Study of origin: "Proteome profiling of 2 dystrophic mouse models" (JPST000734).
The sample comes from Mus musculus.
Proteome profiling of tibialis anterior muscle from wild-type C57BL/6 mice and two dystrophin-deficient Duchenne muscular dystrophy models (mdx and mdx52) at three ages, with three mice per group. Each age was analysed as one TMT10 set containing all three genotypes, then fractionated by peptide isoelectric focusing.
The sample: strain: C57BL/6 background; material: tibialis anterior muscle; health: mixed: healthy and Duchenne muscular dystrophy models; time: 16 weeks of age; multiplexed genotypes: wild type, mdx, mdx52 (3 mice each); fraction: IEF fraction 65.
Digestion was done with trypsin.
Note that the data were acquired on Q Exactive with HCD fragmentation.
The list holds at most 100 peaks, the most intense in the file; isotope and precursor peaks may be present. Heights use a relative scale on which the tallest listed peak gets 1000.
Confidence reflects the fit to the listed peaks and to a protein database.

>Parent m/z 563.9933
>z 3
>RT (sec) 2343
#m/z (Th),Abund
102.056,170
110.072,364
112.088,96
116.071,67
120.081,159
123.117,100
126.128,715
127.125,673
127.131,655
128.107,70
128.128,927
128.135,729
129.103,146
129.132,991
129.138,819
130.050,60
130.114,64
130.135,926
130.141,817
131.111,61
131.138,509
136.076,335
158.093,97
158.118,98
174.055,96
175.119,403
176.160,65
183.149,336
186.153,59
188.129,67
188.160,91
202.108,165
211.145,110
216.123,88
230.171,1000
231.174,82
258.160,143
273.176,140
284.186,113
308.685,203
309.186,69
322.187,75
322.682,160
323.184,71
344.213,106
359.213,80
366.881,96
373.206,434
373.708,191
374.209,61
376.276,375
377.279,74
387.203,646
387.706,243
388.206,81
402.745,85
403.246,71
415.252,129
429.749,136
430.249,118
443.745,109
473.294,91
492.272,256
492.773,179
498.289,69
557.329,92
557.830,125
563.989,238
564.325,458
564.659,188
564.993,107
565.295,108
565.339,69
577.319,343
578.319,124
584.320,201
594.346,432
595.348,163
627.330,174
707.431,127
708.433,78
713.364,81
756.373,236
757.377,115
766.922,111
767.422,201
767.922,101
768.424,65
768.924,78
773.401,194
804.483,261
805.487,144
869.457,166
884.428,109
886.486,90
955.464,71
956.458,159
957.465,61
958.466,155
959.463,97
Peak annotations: 376.276 y1 +K[+229.1629], 594.346 y2 +W[+31.9898], 707.431 y3 +I, 804.483 y4 +P, 402.745 y4^2+, 359.213 b1 +[+229.1629]-E, 258.160 b2^2+ +R, 322.682 b3^2+ +E, 773.401 b4 +E, 387.203 b4^2+, 886.486 b5 +L, 443.745 b5^2+, 492.272 b6^2+ +P, 577.319 y2-NH3, 498.289 b2-NH3, 627.330 b3-NH3, 756.373 b4-NH3, 869.457 b5-NH3, 563.989 p^3+, 102.056 immonium E, 112.088 immonium R-NH3, 230.171 whole tag, 126.128 tag reporter, 127.125 tag reporter, 127.131 tag reporter, 128.128 tag reporter, 128.135 tag reporter, 129.132 tag reporter, 129.138 tag reporter, 130.135 tag reporter, 130.141 tag reporter, 131.138 tag reporter, 231.174 whole tag isotope, 323.184 b3^2+ isotope, 377.279 y1 isotope, 387.706 b4^2+ isotope, 388.206 b4^2+ 2nd isotope, 403.246 y4^2+ isotope, 492.773 b6^2+ isotope, 564.325 p^3+ isotope, 564.659 p^3+ 2nd isotope, 564.993 p^3+ 3rd isotope, 578.319 y2-NH3 isotope, 595.348 y2 isotope, 708.433 y3 isotope, 757.377 b4-NH3 isotope, 805.487 y4 isotope
Best hit: [+229.1629]-EREELPIW[+31.9898]K[+229.1629]
Assignment confidence: fairly high
Other possibilities: none close
Formula: C71[13C]8H126N16[15N]2O22
Theoretical neutral mass: 1688.9503 Da
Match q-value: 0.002
Taxon: Mus musculus
Residues the ladder does not order: none